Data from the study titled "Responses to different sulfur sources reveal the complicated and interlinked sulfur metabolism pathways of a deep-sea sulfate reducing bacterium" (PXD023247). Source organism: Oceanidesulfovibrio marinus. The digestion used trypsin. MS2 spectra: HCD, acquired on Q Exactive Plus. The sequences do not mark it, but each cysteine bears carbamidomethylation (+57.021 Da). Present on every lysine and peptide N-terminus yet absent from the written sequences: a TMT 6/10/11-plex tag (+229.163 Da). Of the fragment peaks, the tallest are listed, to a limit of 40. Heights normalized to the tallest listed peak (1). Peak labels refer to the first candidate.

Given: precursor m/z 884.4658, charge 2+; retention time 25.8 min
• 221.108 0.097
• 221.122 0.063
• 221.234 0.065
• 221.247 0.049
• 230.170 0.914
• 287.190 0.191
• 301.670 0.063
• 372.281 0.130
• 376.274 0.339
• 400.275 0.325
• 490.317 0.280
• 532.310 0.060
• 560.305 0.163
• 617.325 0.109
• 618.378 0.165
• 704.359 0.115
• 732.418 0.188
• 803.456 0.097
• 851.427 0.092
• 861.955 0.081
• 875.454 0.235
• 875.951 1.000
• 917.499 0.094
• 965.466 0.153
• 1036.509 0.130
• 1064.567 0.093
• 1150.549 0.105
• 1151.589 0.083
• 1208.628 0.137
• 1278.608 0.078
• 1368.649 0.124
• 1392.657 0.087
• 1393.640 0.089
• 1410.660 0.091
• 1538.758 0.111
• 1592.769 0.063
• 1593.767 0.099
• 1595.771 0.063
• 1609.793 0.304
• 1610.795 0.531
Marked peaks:
ion	m/z
y1	376.27
y2	490.32
y3	618.38
y4	732.42
y5	803.46
y6	917.50
y7	1064.57
y8	1151.59
y9	1208.63
y10	1368.65
b1	287.19
b2	400.28
b3	560.31
b4	617.33
b5	704.36
b6	851.43
b7	965.47
b8	1036.51
b9	1150.55
b10	1278.61
b11	1392.66
a2	372.28
a3	532.31
prec-H2O++	875.45
prec-NH3++	875.95
cleaved tag	230.17
Best hit: GLCGSFNANQNK, 0.99
Modified residues: only the fixed ones; Error: +1.8 ppm; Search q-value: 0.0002; From protein: ATP synthase gamma chain (atpG, A0A6P1ZK43); Position in protein: 87-98; Protein's organism: Oceanidesulfovibrio marinus; Observed mass: 1766.917 Da; Order not fixed by the main ion series: none